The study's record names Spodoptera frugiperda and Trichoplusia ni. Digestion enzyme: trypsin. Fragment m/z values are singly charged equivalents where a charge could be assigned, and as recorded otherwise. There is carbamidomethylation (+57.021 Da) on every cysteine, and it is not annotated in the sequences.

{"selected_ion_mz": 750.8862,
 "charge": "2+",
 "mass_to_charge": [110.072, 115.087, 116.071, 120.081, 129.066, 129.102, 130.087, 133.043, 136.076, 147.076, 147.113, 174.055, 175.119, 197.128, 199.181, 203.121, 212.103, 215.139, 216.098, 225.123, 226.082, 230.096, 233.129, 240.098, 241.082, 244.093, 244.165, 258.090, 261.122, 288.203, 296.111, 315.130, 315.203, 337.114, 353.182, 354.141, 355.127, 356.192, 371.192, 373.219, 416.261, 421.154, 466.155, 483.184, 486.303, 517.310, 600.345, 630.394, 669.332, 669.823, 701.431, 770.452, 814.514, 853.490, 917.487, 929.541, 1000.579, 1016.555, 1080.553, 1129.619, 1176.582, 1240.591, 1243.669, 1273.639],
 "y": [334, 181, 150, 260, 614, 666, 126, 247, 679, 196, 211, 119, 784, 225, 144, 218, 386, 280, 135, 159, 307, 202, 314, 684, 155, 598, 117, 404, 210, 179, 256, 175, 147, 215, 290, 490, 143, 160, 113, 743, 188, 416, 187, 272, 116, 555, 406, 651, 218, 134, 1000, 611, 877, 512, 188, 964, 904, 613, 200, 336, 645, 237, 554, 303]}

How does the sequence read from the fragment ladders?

Precursor (2+) at m/z 750.8862: neutral mass 1499.758 Da.

y ladder as read from the C-terminus, with water plus a proton (19.018) as the base:
y1 175.119: +156.101 = R
y2 288.203: +113.084 = L/I
y3 416.261: +128.058 = Q
y4 517.310: +101.049 = T
y5 630.394: +113.084 = L/I
y6 701.431: +71.037 = A
y7 814.514: +113.083 = L/I
y8 929.541: +115.027 = D
y9 1000.579: +71.038 = A
y10 1129.619: +129.040 = E
y11 1243.669: +114.050 = N
Taking the last y ion from MH+ leaves 257.10 = a gap, perhaps C(+57.02) + P, or E + Q

Reading, N- to C-terminus: {257.10}NEADLALTQLR (unresolved stretches are given as masses). Read L as L or I.

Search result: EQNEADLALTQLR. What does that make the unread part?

- EQ: calculated 257.101, observed 257.10
Its calculated mass is 1499.758 Da, and the precursor gives 1499.758.

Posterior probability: 0.99
Peak labels:
m/z 175.119: y1
m/z 240.098: b2-H2O
m/z 241.082: b2-NH3
m/z 288.203: y2
m/z 315.130: int NEA
m/z 354.141: b3-H2O
m/z 355.127: b3-NH3
m/z 371.192: int ADLA
m/z 416.261: y3
m/z 483.184: b4-H2O
m/z 517.310: y4
m/z 630.394: y5
m/z 701.431: y6
m/z 814.514: y7
m/z 929.541: y8
m/z 1000.579: y9
m/z 1129.619: y10
m/z 1243.669: y11